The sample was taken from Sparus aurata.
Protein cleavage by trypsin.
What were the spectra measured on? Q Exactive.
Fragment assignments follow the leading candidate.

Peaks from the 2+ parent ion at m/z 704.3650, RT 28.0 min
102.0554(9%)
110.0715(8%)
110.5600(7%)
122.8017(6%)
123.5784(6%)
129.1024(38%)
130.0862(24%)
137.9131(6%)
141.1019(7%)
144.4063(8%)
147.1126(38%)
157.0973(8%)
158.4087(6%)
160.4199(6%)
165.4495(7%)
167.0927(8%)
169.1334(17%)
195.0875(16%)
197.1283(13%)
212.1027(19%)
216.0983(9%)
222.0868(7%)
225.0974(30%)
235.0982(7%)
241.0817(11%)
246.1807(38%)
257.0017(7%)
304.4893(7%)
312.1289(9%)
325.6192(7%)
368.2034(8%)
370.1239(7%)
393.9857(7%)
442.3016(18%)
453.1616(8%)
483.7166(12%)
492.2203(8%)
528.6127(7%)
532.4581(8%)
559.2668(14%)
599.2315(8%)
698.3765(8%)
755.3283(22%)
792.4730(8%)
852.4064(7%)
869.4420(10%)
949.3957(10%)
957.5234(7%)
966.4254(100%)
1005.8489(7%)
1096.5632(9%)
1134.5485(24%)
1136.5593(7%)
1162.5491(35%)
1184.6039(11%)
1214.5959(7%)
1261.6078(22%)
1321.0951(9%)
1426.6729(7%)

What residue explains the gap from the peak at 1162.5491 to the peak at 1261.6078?
It works out to 99.0587, which fits valine (V) (residue mass 99.0684).

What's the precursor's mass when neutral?
1406.715 Da, calculated as (m/z − 1.00728) × 2.

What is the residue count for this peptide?
Residue count: 12.

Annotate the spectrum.
y1 +K = 147.1126 | y2 +V = 246.1807 | y4 +PV = 442.3016 | b2 +(pyro)-QE = 241.0817 | b3 +E = 370.1239 | b5 +TQ = 599.2315 | b6 +R = 755.3283 | b8 +PN = 966.4254 | b8²⁺ = 483.7166 | b10 +PV = 1162.5491 | b11 +V = 1261.6078 | y1-H2O = 129.1024 | y1-NH3 = 130.0862 | y7-NH3 = 792.4730 | b4-H2O = 453.1616 | b8-NH3 = 949.3957 | a10 = 1134.5485 | PV-CO internal = 169.1334 | PV internal = 197.1283 | PN internal = 212.1027 | RPN internal = 368.2034 | imm E = 102.0554

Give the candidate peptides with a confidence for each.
{"(pyro)-QEETQRPNPVVK": "99%"}

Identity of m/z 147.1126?
You are looking at y1 at m/z 147.1126, which corresponds to the last residue (K), charge 1+.

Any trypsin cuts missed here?
It has none.

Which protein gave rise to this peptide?
EH-domain containing 3 (EHD3, A0A671X5F6), residues 415 to 426.